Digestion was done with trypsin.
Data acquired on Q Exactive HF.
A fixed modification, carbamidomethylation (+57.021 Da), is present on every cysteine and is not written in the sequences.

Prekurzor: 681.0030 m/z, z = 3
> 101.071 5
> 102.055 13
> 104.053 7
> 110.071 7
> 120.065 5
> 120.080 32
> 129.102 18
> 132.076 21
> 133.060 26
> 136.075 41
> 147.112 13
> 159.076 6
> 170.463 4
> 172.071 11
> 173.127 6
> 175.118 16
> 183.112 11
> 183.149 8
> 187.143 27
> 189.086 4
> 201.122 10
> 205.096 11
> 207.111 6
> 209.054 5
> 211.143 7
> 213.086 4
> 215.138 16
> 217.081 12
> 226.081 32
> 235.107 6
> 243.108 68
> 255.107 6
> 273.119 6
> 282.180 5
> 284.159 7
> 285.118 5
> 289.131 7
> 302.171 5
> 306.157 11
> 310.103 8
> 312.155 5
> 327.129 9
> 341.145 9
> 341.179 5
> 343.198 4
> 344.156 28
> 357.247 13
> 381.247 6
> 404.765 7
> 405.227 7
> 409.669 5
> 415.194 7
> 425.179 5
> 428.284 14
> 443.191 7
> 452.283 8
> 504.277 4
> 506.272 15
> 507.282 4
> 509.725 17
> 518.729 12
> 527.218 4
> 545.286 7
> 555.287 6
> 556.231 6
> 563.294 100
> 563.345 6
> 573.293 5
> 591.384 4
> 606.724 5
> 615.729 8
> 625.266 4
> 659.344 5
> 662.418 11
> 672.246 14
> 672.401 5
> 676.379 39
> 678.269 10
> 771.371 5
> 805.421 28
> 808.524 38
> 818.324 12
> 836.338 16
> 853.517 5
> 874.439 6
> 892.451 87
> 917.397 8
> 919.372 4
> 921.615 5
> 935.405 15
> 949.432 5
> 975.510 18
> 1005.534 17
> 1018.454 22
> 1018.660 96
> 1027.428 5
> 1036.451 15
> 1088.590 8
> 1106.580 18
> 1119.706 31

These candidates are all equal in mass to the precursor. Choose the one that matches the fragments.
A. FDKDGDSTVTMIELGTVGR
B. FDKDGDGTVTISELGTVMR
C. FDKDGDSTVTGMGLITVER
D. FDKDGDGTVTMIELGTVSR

B
The b and y ion matches total 3 for A, 15 for B, 4 for C and 8 for D.

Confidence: high, 99%
Peak labels: y1 = 175.118; y2 = 306.157; y3 = 405.227; y4 = 506.272; y5 = 563.294; y6 = 676.379; y7 = 805.421; y8 = 892.451; y9 = 1005.534; y10 = 1106.580; b6 = 678.269; b8 = 836.338; b9 = 935.405; b10 = 1036.451; b10^2 = 518.729; y2-NH3 = 289.131; y5-H2O = 545.286; y6-NH3 = 659.344; y8-H2O = 874.439; b5-H2O^2 = 273.119; b8-H2O = 818.324; b8-H2O^2 = 409.669; b9-H2O = 917.397; b10-H2O^2 = 509.725; a2 = 235.107; internal-TVT-H2O = 284.159; internal-TVT = 302.171; E immonium = 102.055; M immonium = 104.053; F immonium = 120.080